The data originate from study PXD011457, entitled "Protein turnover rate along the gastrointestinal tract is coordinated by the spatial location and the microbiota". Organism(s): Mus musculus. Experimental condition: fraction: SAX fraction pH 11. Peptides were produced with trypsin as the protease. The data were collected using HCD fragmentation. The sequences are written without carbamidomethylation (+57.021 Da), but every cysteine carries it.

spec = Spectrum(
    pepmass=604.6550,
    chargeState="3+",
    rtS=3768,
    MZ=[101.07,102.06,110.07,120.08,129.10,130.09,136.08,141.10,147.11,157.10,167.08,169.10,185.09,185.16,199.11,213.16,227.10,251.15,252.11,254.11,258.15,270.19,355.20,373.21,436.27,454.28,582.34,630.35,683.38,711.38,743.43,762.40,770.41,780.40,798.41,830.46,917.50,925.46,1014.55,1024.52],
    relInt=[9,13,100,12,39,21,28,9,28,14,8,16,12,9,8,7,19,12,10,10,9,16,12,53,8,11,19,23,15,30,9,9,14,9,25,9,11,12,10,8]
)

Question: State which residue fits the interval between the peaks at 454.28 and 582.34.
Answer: The spacing of 128.06 matches glutamine (Q), whose residue mass is 128.06.

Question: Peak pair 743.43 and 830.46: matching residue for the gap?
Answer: Observed difference: 87.03. Matching residue: serine (S). Residue mass: 87.03.

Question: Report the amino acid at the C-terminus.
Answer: Lysine (K)

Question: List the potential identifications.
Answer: {"RLPSQESPSSLGSLPEK": 0.99}

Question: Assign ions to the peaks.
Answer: {"imm(Q)": 101.07, "imm(E)": 102.06, "y(1)-H2O+": 129.10, "y(1)-NH3+": 130.09, "y(1)+": 147.11, "PS-CO internal": 157.10, "PS-H2O internal": 167.08, "PS internal": 185.09, "PE-CO internal": 199.11, "PE internal": 227.10, "y(2)-H2O+": 258.15, "b(2)+": 270.19, "y(3)-H2O+": 355.20, "y(3)+": 373.21, "b(4)-H2O+": 436.27, "b(4)+": 454.28, "b(5)+": 582.34, "y(6)+": 630.35, "a(6)+": 683.38, "b(6)+": 711.38, "y(7)+": 743.43, "a(7)+": 770.41, "b(7)-H2O+": 780.40, "b(7)+": 798.41, "y(8)+": 830.46, "y(9)+": 917.50, "y(10)+": 1014.55}

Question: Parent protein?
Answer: Regulator of G-protein signaling 3 (Rgs3, Q9DC04), residues 583 to 599.

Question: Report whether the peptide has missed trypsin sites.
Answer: Uncut after R1; total 1.

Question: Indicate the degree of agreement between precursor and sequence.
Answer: Against the calculated m/z of 604.6548, the error is +0.4 ppm.